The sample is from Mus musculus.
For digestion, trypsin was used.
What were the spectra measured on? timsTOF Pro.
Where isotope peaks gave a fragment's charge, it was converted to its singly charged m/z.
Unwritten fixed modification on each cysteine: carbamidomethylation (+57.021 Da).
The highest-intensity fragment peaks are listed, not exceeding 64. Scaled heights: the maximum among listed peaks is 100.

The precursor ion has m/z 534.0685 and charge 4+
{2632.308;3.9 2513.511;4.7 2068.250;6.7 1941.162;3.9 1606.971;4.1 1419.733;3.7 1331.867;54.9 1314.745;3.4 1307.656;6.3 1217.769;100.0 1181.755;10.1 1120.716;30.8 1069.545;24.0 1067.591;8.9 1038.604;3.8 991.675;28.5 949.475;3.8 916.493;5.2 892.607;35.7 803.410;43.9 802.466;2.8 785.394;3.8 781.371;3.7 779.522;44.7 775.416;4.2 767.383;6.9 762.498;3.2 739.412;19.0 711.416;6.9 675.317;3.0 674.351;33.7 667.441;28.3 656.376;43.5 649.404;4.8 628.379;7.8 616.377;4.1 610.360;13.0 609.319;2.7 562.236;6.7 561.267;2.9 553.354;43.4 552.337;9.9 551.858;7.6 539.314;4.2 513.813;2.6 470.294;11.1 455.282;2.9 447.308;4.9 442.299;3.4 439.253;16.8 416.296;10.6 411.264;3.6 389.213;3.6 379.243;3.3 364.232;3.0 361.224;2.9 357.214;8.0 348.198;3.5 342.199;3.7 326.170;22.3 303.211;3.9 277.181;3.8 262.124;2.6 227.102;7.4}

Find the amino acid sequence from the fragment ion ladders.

The precursor at m/z 534.0685 with charge 4+ has a neutral mass of 2132.245 Da.

Beginning at water plus a proton (19.018), read the y ions from the C-terminus:
y2 303.211: +284.193 = possibly K + R (order not shown)
y3 416.296: +113.085 = L/I
y4 553.354: +137.058 = H
y6 779.522: +226.168 = perhaps L/I + L/I
y7 892.607: +113.085 = L/I
y8 991.675: +99.068 = V
y9 1120.716: +129.041 = E
y10 1217.769: +97.053 = P
Remainder from the last y ion to MH+: 915.48 = residues left unassigned

b ladder as read from the N-terminus, with a proton (1.007) as the base:
b ion 357.214: +356.207 = residues left unassigned
b ion 470.294: +113.080 = L/I
b ion 656.376: +186.082 = W
b ion 803.410: +147.034 = M(+15.99)
b ion 916.493: +113.083 = L/I

These singly charged ions give only part of the sequence: (356.207 Da)LWM[Oxidation]LPEVL(226.168 Da)HL(284.193 Da). Mass does not tell L from I, so L stands for either.

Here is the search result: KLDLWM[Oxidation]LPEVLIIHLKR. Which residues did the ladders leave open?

The gap of 356.207 is KLD, calculated 356.206.
The gap of 226.168 is II, calculated 226.168.
The gap of 284.193 is KR, calculated 284.196.
Total: 2132.254 Da calculated, 2132.245 Da from the precursor.

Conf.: 99%
Peak annotations:
  227.102 internal PE
  277.181 y4++
  303.211 y2
  326.170 internal PEV
  342.199 internal LDL
  357.214 b3
  364.232 internal IIH
  379.243 internal HLK
  416.296 y3
  439.253 internal LPEV
  442.299 a4
  455.282 internal EVLI
  470.294 b4
  551.858 y9-H2O++
  552.337 internal PEVLI
  553.354 y4
  628.379 a5
  656.376 b5
  739.412 b6-CH4SO
  762.498 y6-NH3
  775.416 a6
  779.522 y6
  785.394 b6-H2O
  803.410 b6
  892.607 y7
  916.493 b7
  991.675 y8
  1120.716 y9
  1217.769 y10
  1941.162 y16-CH4SO